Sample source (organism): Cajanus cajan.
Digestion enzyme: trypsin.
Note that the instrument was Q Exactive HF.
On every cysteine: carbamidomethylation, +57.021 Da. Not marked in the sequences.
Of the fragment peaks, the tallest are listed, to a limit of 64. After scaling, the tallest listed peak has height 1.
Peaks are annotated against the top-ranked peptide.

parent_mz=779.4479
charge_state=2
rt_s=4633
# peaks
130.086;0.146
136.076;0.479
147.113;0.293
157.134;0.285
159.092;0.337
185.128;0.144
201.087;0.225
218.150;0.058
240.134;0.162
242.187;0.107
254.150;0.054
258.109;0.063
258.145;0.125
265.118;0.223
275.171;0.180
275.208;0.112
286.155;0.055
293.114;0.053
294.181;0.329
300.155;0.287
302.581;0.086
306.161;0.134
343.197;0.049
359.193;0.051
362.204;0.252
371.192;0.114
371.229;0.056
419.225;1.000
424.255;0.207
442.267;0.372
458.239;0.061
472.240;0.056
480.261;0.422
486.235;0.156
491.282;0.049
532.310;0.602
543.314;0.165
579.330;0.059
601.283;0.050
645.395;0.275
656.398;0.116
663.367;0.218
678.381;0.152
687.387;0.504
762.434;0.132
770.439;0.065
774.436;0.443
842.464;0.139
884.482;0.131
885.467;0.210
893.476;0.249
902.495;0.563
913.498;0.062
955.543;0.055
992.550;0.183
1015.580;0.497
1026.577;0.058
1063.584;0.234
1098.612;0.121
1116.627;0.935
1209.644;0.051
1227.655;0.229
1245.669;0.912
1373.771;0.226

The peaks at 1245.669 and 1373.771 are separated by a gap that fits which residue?
The interval measures 128.102 and matches lysine (K), residue mass 128.095.

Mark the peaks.
y(1)-17 (130.086), y(1) (147.113), a(2) (157.134), b(2) (185.128), y(2) (218.150), int. LK (242.187), int. QE (258.109), y(3)-17 (258.145), y(3) (275.171), int. TLQ (343.197), int. KET (359.193), y(4) (362.204), int. LQE (371.192), int. LKE (371.229), y(5) (419.225), b(4)-18 (424.255), b(4) (442.267), int. ETLQ (472.240), y(6) (532.310), b(5) (543.314), y(7) (645.395), b(6) (656.398), y(13)-18(2+) (678.381), y(13)(2+) (687.387), precursor-18(2+) (770.439), y(8) (774.436), y(9)-18 (884.482), y(9)-17 (885.467), y(9) (902.495), b(8) (913.498), y(10) (1015.580), b(9) (1026.577), y(11)-18 (1098.612), y(11) (1116.627), y(12)-18 (1227.655), y(12) (1245.669), y(13) (1373.771)

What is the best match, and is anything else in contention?
ALKETLQEIIGSGAK (almost certain, 99%)